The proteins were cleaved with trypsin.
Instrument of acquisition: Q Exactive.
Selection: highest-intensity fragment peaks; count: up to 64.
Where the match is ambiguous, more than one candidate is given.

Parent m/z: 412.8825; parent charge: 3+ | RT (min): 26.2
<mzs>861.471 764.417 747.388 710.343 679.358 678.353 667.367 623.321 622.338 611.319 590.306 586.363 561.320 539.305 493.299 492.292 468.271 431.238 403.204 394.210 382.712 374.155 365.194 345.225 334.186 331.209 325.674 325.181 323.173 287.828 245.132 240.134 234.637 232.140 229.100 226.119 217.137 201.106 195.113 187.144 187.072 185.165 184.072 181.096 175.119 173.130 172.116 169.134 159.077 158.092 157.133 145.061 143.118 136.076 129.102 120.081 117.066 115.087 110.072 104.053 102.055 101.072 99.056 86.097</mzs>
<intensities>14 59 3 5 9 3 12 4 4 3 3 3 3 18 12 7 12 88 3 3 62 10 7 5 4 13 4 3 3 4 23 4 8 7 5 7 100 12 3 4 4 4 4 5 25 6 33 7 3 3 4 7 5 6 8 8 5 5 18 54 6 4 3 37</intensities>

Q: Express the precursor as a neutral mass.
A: From (m/z − 1.00728) × 3 we get 1235.626 Da.

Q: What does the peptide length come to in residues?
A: It contains 11 residues.

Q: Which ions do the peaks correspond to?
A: 175.119 = y1, 331.209 = y3, 468.271 = y4, 234.637 = y4^2, 539.305 = y5, 667.367 = y6, 334.186 = y6^2, 764.417 = y7, 382.712 = y7^2, 861.471 = y8, 431.238 = y8^2, 287.828 = y8^3, 245.132 = b2, 158.092 = y1-NH3, 325.674 = y6-NH3^2, 747.388 = y7-NH3, 217.137 = a2, 195.113 = int PP, 201.106 = int MP-CO, 226.119 = int PQ, 229.100 = int MP, 323.173 = int PPQ, 365.194 = int AHGV, 394.210 = int PPQA, 590.306 = int PQAHGV, 86.097 = imm(L/I), 101.072 = imm(Q), 104.053 = imm(M), 110.072 = imm(H)

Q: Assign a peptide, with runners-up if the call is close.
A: MIMPPQAHGVR
Reliability: 99%